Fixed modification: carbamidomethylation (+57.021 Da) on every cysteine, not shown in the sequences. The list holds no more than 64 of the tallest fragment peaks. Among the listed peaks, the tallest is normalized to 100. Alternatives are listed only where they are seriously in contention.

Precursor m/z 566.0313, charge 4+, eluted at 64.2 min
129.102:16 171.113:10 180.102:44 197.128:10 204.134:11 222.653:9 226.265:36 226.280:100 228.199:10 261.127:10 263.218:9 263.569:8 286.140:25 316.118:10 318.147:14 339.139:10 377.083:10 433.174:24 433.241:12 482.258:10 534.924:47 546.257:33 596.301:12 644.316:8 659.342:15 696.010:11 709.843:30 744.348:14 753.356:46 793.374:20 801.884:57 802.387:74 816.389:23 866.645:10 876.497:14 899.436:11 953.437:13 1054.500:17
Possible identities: {"IM[Oxidation]GLDLPSGGHLTHGYYTQGK": "very strong, 99%"}
Molecular formula: C100H153N27O31S; Theoretical neutral mass: 2260.0947 Da; Matched intensity: 67%; Bonds covered: 12 of 20; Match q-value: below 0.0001; From protein: Serine hydroxymethyltransferase (CHLRE_06g293950v5, A0A2K3DQH9); Order not fixed by the main ion series: I1-M2, L4-D5, G9-L12, G15-Y16, T18-Q19, G20-K21
Ion assignments:
  129.102 y1-18
  171.113 int. GL
  197.128 b2-64
  204.134 y2
  261.127 b2
  286.140 int. GLD
  318.147 b3
  339.139 int. SGGH
  433.174 int. M[Oxidation]GLD
  433.241 y4
  482.258 b5-64
  534.924 y15^3
  546.257 b5
  596.301 y5
  644.316 y11-17^2
  659.342 b6
  709.843 y13^2
  744.348 y14-18^2
  753.356 y14^2
  793.374 y15-17^2
  801.884 y15^2
  802.387 y15^2 iso1
  816.389 y7
  953.437 y8
  1054.500 y9

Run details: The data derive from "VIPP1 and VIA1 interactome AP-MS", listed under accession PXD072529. The study's record names Synechocystis sp. PCC 6803 and Chlamydomonas reinhardtii. Digitonin lysis, anti-VIPP1 (Protein A Dynabeads) or anti-FLAG M2 immunoprecipitation, SDS-PAGE, in-gel reduction, alkylation and trypsin digestion; nano-LC C18 with Orbitrap Exploris 480 FAIMS DDA or Orbitrap Astral DIA. Sample conditions: extract: co-immunoprecipitation eluate, in-gel trypsin digest. Protein cleavage by trypsin. Tandem mass spectra were obtained by HCD.